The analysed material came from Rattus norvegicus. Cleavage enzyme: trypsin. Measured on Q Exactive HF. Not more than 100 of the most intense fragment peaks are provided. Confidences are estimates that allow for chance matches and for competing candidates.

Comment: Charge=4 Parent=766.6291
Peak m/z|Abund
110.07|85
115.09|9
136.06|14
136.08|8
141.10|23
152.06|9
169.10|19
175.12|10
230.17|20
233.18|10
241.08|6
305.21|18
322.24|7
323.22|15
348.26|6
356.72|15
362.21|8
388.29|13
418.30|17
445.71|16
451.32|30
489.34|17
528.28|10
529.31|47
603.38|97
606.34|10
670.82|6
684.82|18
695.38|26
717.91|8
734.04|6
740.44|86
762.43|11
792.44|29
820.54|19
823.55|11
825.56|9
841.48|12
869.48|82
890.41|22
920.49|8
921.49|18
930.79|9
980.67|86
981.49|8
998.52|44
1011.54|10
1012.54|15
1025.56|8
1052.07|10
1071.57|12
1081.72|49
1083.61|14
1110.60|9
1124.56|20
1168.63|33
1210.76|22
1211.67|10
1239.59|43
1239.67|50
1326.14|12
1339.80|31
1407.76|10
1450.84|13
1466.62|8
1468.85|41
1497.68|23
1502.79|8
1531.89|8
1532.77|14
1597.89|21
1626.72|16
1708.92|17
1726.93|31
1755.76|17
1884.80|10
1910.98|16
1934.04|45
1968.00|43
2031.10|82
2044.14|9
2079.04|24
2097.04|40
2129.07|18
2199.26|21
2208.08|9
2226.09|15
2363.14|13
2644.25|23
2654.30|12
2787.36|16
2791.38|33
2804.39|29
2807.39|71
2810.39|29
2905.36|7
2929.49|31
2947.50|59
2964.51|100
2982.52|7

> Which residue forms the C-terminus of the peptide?
Lysine (K)

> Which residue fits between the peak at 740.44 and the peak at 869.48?
The residue mass of glutamate (E) is 129.04, which matches the gap of 129.04.

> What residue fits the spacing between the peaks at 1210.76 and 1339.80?
The peaks are 129.04 apart, matching glutamate (E) with residue mass 129.04.

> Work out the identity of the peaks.
  110.07 immonium H
  305.21 cleaved tag
  362.21 b4-NH3(2+)
  418.30 b1
  451.32 y1
  489.34 b2
  528.28 b7(2+)
  603.38 b3
  684.82 b10-H3PO4(2+)
  740.44 b4
  841.48 a5
  869.48 b5
  921.49 y10(2+)
  980.67 y3
  981.49 b6-NH3
  998.52 b6
  1081.72 y4
  1124.56 b8-H3PO4
  1210.76 y5
  1239.59 b9-H3PO4
  1339.80 y6
  1450.84 y7-H2O
  1466.62 b10
  1468.85 y7
  1497.68 b11-H3PO4
  1597.89 y8
  1626.72 b12-H3PO4
  1708.92 y9-H2O
  1726.93 y9
  1755.76 b13-H3PO4
  1884.80 b14-H3PO4
  1910.98 y11-H3PO4
  1968.00 y12-H3PO4
  2097.04 y13-H3PO4
  2226.09 y14-H3PO4
  2363.14 y15-H3PO4

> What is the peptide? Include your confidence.
[TMTpro]-LANHEEGS[Phospho]DEEEEETPK[TMTpro]K[TMTpro], 0.99

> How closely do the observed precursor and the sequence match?
The m/z should be 766.6299 in theory, so the error is -1.0 ppm.

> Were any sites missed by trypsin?
1, namely after K17.

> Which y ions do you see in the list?
y1, y3, y4, y5, y6, y7, y8, y9 and y10.